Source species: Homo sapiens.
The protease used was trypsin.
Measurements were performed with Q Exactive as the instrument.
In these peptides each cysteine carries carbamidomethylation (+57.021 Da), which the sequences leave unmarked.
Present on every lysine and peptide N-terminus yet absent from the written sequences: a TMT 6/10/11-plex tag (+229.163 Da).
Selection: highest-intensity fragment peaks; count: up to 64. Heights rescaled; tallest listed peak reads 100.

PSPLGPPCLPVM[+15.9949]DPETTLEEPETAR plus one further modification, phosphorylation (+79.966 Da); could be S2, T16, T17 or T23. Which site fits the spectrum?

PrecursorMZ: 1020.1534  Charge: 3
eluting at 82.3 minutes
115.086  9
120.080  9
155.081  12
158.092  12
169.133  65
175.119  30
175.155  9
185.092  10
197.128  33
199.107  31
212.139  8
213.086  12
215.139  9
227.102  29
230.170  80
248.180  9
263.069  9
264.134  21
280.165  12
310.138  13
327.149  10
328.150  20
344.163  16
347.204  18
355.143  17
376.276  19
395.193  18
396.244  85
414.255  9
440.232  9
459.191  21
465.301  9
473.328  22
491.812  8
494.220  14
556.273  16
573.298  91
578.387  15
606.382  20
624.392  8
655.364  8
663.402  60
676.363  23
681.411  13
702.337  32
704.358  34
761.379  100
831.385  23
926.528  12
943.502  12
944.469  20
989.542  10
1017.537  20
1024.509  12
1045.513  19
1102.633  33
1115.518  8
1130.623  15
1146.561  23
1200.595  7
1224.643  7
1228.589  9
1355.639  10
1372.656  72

Modification at S2 explains b4 at 704.358, b5 at 761.379 and y12 at 1372.656; modification at T16 does not. Localization to S2 is in line with b4 at 704.358, b5 at 761.379 and y12 at 1372.656; localization to T17 is not. The observation of y5 at 573.298, b5 at 761.379 and y12 at 1372.656 is consistent with S2 and inconsistent with T23. PS[+79.9663]PLGPPCLPVM[+15.9949]DPETTLEEPETAR, modified at S2.

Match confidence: 0.99
Peak assignments: internal GP at 155.08, y1-NH3 at 158.09, internal PV-CO at 169.13, y1 at 175.12, internal DP-CO at 185.09, internal PV at 197.13, internal PE-CO at 199.11, internal DP at 213.09, internal TL at 215.14, internal PE at 227.10, whole tag at 230.17, internal M[+15.9949]D at 263.07, internal PET-H2O at 310.14, internal PET at 328.15, internal PVM[+15.9949] at 344.16, y3 at 347.20, internal PPC at 355.14, b2-H3PO4 at 396.24, internal PVM[+15.9949]D at 459.19, b2 at 494.22, y5-NH3 at 556.27, y5 at 573.30, b4-H3PO4 at 606.38, b5-H3PO4 at 663.40, a4 at 676.36, y6 at 702.34, b4 at 704.36, b5 at 761.38, y7 at 831.39, y8 at 944.47, b8-H3PO4 at 1017.54, y9 at 1045.51, b8 at 1115.52, b9-H3PO4 at 1130.62, y10 at 1146.56, b9 at 1228.59, y12-NH3 at 1355.64, y12 at 1372.66